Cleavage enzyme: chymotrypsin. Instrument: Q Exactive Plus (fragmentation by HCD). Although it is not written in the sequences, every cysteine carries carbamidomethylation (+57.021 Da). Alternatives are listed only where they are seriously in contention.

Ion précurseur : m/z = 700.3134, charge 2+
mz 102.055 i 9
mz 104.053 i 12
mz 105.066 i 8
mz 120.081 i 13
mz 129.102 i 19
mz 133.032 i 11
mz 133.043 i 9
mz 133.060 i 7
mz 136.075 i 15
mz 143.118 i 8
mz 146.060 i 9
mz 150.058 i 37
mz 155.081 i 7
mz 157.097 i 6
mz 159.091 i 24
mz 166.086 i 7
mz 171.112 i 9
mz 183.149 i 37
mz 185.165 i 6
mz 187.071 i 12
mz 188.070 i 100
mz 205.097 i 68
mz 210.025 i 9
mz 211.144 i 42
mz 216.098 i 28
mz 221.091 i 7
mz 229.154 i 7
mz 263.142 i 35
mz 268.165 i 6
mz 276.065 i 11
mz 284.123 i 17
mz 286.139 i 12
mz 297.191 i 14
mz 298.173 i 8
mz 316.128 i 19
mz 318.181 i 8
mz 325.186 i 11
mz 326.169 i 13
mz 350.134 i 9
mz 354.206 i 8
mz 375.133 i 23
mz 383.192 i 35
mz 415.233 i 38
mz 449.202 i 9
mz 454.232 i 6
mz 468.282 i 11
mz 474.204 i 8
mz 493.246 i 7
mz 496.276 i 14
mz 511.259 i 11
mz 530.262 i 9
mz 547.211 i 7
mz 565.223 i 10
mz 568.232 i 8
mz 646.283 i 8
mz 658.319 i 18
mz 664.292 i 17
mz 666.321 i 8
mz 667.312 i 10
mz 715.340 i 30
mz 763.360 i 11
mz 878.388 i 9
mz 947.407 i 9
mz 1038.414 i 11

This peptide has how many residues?
Residues: 12.

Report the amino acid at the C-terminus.
Methionine (M).

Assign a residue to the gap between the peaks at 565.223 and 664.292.
The peaks are 99.069 apart, matching valine (V) with residue mass 99.068.

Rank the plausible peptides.
SQYGEVVDCVIM
Match confidence: 99%

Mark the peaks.
* 102.055 = imm. E
* 104.053 = imm. M
* 133.043 = imm. C(cam)
* 136.075 = imm. Y
* 150.058 = y1
* 216.098 = b2
* 263.142 = y2
* 547.211 = b5-18
* 565.223 = b5
* 646.283 = b6-18
* 664.292 = b6
* 763.360 = b7
* 878.388 = b8
* 1038.414 = b9

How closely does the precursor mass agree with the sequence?
Against the calculated m/z of 700.3152, the error is -2.6 ppm.

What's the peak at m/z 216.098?
The signal at m/z 216.098 corresponds to b2, namely the first 2 residues (SQ), charge 1+.

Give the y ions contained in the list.
y1 and y2.

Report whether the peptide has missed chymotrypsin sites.
1, namely after Y3.